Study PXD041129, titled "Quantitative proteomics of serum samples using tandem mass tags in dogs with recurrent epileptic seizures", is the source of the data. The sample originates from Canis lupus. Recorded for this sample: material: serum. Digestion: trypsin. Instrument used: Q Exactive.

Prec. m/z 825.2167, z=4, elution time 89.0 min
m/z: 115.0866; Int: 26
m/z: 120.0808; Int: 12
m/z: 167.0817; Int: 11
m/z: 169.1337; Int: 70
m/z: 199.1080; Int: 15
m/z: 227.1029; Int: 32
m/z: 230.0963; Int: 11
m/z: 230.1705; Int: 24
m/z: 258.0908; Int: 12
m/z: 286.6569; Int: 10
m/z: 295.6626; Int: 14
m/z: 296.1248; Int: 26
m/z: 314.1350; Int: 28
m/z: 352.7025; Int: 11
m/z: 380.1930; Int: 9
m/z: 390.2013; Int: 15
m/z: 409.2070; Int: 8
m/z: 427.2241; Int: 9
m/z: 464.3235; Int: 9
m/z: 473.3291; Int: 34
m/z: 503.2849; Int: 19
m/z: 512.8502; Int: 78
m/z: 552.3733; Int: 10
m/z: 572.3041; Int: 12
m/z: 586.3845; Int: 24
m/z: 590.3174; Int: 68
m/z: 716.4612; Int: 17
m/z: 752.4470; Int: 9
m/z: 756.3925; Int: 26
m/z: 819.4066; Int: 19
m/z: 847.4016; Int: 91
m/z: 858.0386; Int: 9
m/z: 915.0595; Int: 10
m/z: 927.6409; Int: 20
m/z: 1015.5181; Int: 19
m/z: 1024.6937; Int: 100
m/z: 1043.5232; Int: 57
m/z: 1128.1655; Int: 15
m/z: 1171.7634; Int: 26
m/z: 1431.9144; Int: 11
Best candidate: (tmt)-C(cam)ISPC(cam)PVPESLGGPSVFIFPPK(tmt)PK(tmt)
Estimated confidence: very strong
Could also be: none found
Modifications: a TMT 6/10/11-plex tag on the N-terminus, carbamidomethylation on C1, carbamidomethylation on C5, a TMT 6/10/11-plex tag on K22 and a TMT 6/10/11-plex tag on K24; Mass error: +3.1 ppm; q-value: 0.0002; Residues the ladder does not order: P4-C5, P6-V7, P8-L11, P14-V16, F17-I18, P21-K22, P23-K24
Peak assignments: 120.0808 (immonium F) | 199.1080 (internal PE-CO) | 227.1029 (internal PE) | 230.0963 (internal PC(cam)-CO) | 230.1705 (intact tag) | 258.0908 (internal PC(cam)) | 296.1248 (internal PES-H2O) | 314.1350 (internal PES) | 390.2013 (b1) | 464.3235 (y4(2+)) | 473.3291 (y2) | 503.2849 (b2) | 512.8502 (y5(2+)) | 552.3733 (internal PPK(tmt)) | 572.3041 (b3-H2O) | 586.3845 (y6(2+)) | 590.3174 (b3) | 716.4612 (y8(2+)) | 752.4470 (y17(3+)) | 819.4066 (a5) | 847.4016 (b5) | 858.0386 (y11(2+)) | 915.0595 (y13(2+)) | 927.6409 (y4) | 1024.6937 (y5) | 1043.5232 (b7) | 1128.1655 (y17(2+)) | 1171.7634 (y6) | 1431.9144 (y8)